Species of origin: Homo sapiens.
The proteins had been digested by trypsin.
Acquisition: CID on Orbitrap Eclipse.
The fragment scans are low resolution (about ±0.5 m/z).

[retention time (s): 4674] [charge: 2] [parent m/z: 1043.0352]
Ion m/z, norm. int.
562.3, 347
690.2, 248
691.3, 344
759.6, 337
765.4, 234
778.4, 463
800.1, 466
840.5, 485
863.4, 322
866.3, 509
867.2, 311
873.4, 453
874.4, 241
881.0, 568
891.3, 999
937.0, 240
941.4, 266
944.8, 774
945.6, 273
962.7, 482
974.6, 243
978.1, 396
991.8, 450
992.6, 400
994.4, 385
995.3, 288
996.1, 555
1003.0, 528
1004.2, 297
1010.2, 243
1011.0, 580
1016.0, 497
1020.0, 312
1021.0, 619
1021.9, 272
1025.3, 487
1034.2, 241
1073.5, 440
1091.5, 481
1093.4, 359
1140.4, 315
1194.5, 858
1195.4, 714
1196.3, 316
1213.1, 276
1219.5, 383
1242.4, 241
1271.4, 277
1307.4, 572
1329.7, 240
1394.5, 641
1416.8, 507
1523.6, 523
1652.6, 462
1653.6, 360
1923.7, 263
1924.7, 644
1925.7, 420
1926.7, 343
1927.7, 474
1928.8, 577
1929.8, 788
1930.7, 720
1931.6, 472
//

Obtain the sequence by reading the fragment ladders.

The precursor m/z of 1043.0352 at charge 2+ translates to a neutral mass of 2084.056 Da.

y ions in order from the C-terminus, measured from water plus a proton (19.018):
y 765.4: +746.4 = an unassigned stretch
y 866.3: +100.9 = T
y 994.4: +128.1 = Q
y 1093.4: +99.0 = V
y 1194.5: +101.1 = T
y 1307.4: +112.9 = L/I
y 1394.5: +87.1 = S
y 1523.6: +129.1 = E
y 1652.6: +129.0 = E
Gap from the last y ion to MH+: 432.5 = Q with the terminal +304.21

Start at 1.007 (a proton) and follow the b series from the N-terminus:
b2 562.3: +561.3 = maybe A + W, or C(+57.02) + P, or E + Q, or R + T, after taking off the terminal +304.21; order not shown
b3 691.3: +129.0 = E
b4 778.4: +87.1 = S
b5 891.3: +112.9 = L/I
b7 1091.5: +200.2 = maybe A + E, or L/I + S, or T + V; order not shown
b8 1219.5: +128.0 = Q

Sequence with mass gaps: [TMTpro]-QEESLTVQT<746.4>. Mass does not tell L from I, so L stands for either.

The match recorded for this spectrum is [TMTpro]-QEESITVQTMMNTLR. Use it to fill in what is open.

746.4: MMNTLR, 746.357 by calculation
Whole peptide: calculated 2084.057 Da, measured 2084.056.

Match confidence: 0.99
Peak identities:
562.3	b2
691.3	b3
765.4	y6
778.4	b4
866.3	y7
867.2	y7 iso1
873.4	b5-H2O
891.3	b5
974.6	b6-H2O
994.4	y8
995.3	y8 iso1
1034.2	prec-H2O++
1073.5	b7-H2O
1091.5	b7
1093.4	y9
1194.5	y10
1195.4	y10 iso1
1219.5	b8
1307.4	y11
1394.5	y12
1523.6	y13
1652.6	y14
1653.6	y14 iso1